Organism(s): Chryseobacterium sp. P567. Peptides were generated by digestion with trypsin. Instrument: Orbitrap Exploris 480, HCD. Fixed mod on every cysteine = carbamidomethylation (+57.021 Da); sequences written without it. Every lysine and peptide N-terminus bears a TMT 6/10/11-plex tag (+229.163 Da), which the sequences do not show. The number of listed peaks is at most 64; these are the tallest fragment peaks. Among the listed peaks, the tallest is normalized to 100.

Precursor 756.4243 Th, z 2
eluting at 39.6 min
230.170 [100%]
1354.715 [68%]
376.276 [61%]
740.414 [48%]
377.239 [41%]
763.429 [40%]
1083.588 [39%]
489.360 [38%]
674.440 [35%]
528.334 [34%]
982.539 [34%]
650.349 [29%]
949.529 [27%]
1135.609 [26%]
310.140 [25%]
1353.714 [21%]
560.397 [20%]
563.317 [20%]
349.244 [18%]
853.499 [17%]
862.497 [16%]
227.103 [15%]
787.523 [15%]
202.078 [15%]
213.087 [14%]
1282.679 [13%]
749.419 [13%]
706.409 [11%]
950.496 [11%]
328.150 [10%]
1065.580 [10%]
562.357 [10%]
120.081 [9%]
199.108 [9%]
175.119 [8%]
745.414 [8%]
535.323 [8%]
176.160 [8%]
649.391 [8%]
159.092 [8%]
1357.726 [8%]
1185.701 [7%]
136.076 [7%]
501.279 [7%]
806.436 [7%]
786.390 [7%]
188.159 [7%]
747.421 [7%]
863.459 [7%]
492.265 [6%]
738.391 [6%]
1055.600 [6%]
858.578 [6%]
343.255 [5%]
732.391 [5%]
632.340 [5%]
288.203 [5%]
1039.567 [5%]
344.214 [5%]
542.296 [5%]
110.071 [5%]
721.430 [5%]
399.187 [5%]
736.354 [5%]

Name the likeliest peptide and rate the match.
FWSVGGSWK
Reliability: firm

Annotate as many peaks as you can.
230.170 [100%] tag ion
1354.715 [68%] ?
376.276 [61%] y1
740.414 [48%] ?
377.239 [41%] b1
763.429 [40%] y5
1083.588 [39%] ?
489.360 [38%] ?
674.440 [35%] ?
528.334 [34%] ?
982.539 [34%] ?
650.349 [29%] b3
949.529 [27%] y7
1135.609 [26%] y8
310.140 [25%] ?
1353.714 [21%] ?
560.397 [20%] ?
563.317 [20%] b2
349.244 [18%] a1
853.499 [17%] ?
862.497 [16%] y6
227.103 [15%] ?
787.523 [15%] ?
202.078 [15%] ?
213.087 [14%] ?
1282.679 [13%] ?
749.419 [13%] b4
706.409 [11%] y4
950.496 [11%] b7
328.150 [10%] ?
1065.580 [10%] ?
562.357 [10%] y2
120.081 [9%] immonium F
199.108 [9%] ?
175.119 [8%] ?
745.414 [8%] y5-H2O
535.323 [8%] a2
176.160 [8%] ?
649.391 [8%] y3
159.092 [8%] immonium W
1357.726 [8%] ?
1185.701 [7%] ?
136.076 [7%] ?
501.279 [7%] ?
806.436 [7%] b5
786.390 [7%] ?
188.159 [7%] ?
747.421 [7%] prec-H2O^2+
863.459 [7%] b6
492.265 [6%] ?
738.391 [6%] ?
1055.600 [6%] ?
858.578 [6%] ?
343.255 [5%] ?
732.391 [5%] ?
632.340 [5%] b3-H2O
288.203 [5%] ?
1039.567 [5%] ?
344.214 [5%] ?
542.296 [5%] ?
110.071 [5%] ?
721.430 [5%] ?
399.187 [5%] ?
736.354 [5%] ?